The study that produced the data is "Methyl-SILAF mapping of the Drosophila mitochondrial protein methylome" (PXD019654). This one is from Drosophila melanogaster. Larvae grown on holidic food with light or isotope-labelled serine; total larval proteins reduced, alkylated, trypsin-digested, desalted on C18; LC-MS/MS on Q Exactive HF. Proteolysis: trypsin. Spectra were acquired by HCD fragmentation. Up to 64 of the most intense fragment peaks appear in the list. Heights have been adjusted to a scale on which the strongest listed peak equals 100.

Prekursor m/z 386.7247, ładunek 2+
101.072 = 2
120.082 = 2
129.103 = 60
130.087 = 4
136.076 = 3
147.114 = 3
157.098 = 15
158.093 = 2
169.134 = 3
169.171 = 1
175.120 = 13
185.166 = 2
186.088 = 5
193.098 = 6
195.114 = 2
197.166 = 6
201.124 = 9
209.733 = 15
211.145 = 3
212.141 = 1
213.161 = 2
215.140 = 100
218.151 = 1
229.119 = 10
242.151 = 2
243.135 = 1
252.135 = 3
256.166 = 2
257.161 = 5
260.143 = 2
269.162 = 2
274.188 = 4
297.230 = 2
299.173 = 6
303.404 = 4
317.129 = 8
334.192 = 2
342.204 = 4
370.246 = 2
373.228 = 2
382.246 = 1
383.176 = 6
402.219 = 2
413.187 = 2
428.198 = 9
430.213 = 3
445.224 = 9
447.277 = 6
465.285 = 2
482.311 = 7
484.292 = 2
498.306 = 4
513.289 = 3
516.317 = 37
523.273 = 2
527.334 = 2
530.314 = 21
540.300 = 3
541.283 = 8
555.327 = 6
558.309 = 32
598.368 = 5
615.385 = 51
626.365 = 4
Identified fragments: 215.14 y_2, 260.14 b_2, 445.22 b_4, 558.31 b_5, 428.20 b_4-NH3, 540.30 b_5-H2O, 541.28 b_5-NH3, 530.31 a_5, 299.17 int. GQI, 317.13 int. MGQ, 430.21 int. MGQI, 101.07 imm(Q)
Interpretation: KMGQIPV
Probability correct: 0.85
PTMs: none | Formula: C34H61N9O9S | Theoretical neutral mass: 771.4313 Da | Mass error: +4.6 ppm | Explained intensity: 37% | Backbone bonds with an ion: 3 of 6 | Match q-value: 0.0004 | Measured neutral mass: 771.435 Da